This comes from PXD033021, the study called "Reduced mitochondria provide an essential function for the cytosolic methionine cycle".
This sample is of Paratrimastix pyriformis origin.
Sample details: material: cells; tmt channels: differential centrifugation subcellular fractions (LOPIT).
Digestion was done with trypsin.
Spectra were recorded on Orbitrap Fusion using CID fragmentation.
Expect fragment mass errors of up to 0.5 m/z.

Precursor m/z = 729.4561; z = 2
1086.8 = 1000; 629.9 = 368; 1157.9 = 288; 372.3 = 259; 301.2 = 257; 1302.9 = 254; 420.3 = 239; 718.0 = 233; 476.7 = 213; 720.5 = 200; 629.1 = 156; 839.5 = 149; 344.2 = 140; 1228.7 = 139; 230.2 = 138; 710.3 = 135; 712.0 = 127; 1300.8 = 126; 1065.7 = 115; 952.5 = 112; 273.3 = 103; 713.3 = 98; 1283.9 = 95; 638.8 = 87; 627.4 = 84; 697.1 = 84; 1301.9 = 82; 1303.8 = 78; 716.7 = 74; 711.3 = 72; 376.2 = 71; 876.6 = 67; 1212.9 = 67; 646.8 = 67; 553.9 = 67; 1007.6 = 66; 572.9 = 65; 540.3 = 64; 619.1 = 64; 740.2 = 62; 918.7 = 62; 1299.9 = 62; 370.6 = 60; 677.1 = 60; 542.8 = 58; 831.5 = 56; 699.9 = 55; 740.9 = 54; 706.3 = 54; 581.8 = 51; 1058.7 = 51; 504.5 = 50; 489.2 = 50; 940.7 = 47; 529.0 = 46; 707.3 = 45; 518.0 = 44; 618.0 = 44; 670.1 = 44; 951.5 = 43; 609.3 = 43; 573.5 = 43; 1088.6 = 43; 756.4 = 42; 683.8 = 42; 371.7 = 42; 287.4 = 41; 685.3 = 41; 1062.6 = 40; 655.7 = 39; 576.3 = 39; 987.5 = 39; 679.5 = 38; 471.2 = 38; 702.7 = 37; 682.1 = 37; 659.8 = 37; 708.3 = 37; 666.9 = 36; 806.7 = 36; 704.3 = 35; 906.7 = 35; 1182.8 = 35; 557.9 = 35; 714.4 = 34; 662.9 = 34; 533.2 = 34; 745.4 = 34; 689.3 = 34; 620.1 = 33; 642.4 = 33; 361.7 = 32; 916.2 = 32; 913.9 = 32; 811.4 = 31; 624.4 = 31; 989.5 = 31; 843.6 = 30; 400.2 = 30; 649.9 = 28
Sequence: (+229.16)-AAPASLVLLFAR 99%
Modified residues: a TMT 6/10/11-plex tag on the N-terminus | Formula: C66[13C]4H117N16[15N]O16 | Theoretical neutral mass: 1456.8969 Da | Precursor error: +0.5 ppm | Matched intensity: 37% | Backbone bonds with an ion: 10 of 11 | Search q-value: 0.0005 | Source protein: Uncharacterized protein (PAPYR_4926, A0ABQ8UK01) | Protein positions: 653-664 | Species: Paratrimastix pyriformis | Observed mass: 1456.898 Da | Residues the ladder does not order: L6-V7
Peak assignments: y7 831.5, y8 918.7, y9 989.5, y10 1086.8, y11 1157.9, b1 301.2, b2 372.3, b4 540.3, b5 627.4, b7 839.5, b8 952.5, b9 1065.7, b10 1212.9, b11 1283.9, y3-NH3 376.2, b5-H2O 609.3, a1 273.3, a2 344.2, prec-H2O(2+) 720.5